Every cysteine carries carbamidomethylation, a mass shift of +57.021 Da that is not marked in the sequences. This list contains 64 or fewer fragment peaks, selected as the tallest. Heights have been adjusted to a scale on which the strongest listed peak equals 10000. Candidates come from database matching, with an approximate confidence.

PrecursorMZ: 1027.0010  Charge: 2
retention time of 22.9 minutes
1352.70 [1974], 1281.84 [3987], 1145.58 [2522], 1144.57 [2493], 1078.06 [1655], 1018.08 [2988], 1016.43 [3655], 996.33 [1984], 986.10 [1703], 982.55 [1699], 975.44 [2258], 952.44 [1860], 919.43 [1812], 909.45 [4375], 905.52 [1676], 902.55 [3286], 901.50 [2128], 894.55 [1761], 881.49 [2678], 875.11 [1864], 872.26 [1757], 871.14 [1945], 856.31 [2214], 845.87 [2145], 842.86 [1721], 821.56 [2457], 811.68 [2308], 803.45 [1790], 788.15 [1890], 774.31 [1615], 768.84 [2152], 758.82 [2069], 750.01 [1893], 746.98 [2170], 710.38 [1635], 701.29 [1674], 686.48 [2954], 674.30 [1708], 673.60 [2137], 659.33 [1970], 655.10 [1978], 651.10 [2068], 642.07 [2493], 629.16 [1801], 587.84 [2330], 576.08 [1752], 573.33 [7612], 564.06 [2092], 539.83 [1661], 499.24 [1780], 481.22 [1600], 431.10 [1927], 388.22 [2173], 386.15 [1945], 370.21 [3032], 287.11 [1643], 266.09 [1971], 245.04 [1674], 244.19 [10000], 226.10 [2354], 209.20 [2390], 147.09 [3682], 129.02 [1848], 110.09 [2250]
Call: LSDDGNVAHKNSELGQGSPK
Posterior probability: 0.99
Competing matches: none
PTMs: none
Calculated mass: 2051.9872 Da
Error: +0.1 ppm
Share of listed intensity explained: 43%
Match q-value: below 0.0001
Protein's organism: Mus musculus
Measured neutral mass: 2051.987 Da
Assignments: 147.09 (y1); 244.19 (y2); 388.22 (y4); 573.33 (y6); 686.48 (y7); 902.55 (y9); 1016.43 (y10); 1144.57 (y11); 1281.84 (y12); 1352.70 (y13); 431.10 (b4); 701.29 (b7); 909.45 (b9); 226.10 (y2-H2O); 370.21 (y4-H2O); 499.24 (y5-NH3); 881.49 (a9); 1018.08 (parent-H2O^2+); 110.09 (immonium H)

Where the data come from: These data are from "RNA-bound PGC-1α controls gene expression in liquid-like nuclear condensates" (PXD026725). The sample was prepared from Mus musculus. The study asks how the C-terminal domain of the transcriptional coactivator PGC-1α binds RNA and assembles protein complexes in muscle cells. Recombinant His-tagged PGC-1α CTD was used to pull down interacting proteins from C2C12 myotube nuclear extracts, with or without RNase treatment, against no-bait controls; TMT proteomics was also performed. Protease: trypsin. Expect fragment mass errors of up to 0.5 m/z.